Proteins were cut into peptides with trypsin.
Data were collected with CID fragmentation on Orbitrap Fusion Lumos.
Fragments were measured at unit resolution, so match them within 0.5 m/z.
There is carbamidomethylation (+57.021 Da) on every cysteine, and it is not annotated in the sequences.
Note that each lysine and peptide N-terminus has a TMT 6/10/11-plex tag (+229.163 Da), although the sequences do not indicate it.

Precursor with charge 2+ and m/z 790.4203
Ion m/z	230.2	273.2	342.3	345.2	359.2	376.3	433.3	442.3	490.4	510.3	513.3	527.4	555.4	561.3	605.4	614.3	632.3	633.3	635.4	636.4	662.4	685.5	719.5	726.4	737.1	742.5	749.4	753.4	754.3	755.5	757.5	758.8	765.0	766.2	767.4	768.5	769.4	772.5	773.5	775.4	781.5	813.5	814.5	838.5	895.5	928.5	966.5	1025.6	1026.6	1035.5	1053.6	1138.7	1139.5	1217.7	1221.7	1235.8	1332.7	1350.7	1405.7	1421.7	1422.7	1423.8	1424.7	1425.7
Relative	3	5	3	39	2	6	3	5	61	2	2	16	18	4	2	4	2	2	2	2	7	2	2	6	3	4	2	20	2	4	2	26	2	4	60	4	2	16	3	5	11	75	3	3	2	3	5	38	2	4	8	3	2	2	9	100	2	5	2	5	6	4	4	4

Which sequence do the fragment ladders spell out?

For the precursor at m/z 790.4203 in charge state 2+, the neutral mass is 1578.826 Da.

The y ions, taken from the C-terminus, build up from water plus a proton (19.018):
y(n) 359.2: +340.2 = a gap, not read here
y(n) 614.3: +255.1 = a gap, perhaps R + V
y(n) 742.5: +128.2 = a gap, perhaps Q, or A + G
y(n) 813.5: +71.0 = A
y(n) 928.5: +115.0 = D
y(n) 1025.6: +97.1 = P
y(n) 1138.7: +113.1 = L/I
y(n) 1235.8: +97.1 = P
Final y -> MH+: 344.0 = D with the terminal +229.16

b fragments, read from the N-terminus, starting with one proton (1.007):
b1 345.2: +344.2 = D with the terminal +229.16
b2 442.3: +97.1 = P
b3 555.4: +113.1 = L/I
b5 767.4: +212.0 = a gap, perhaps D + P, or L/I + V
b6 838.5: +71.1 = A
b7 895.5: +57.0 = G
b8 966.5: +71.0 = A
b9 1053.6: +87.1 = S
b11 1221.7: +168.1 = a gap, perhaps A + P
b13 1405.7: +184.0 = a gap, perhaps A + L/I, or P + S
Between the last b ion and the whole peptide (MH+ - H2O): 156.1 = R

Reading, N- to C-terminus: DPLPDAGAS[gap 168.1][gap 184.0]R (unresolved stretches are given as masses). L is written for L/I.

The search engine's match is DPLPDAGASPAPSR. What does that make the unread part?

168.1: PA, 168.090 by calculation
184.0: PS, 184.085 by calculation
Peptide mass: 1578.820 Da (calculated).

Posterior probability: 99%
Ion assignments:
m/z 1235.8: y13
m/z 813.5: y9
m/z 767.4: b5
m/z 345.2: b1
m/z 1025.6: y11
m/z 555.4: b3
m/z 527.4: y5 or a3
m/z 781.5: precursor-H2O++
m/z 1221.7: b11
m/z 1053.6: b9
m/z 966.5: b8
m/z 442.3: b2
m/z 614.3: y6
m/z 742.5: y8
m/z 1035.5: b9-H2O
m/z 768.5: b5 isotope
m/z 342.3: y3-NH3
m/z 838.5: b6
m/z 1138.7: y12
m/z 814.5: y9 isotope
m/z 928.5: y10
m/z 510.3: y5-NH3
m/z 1217.7: y13-H2O
m/z 359.2: y3
m/z 1405.7: b13
m/z 1026.6: y11 isotope
m/z 1139.5: y12 isotope
m/z 895.5: b7
m/z 749.4: b5-H2O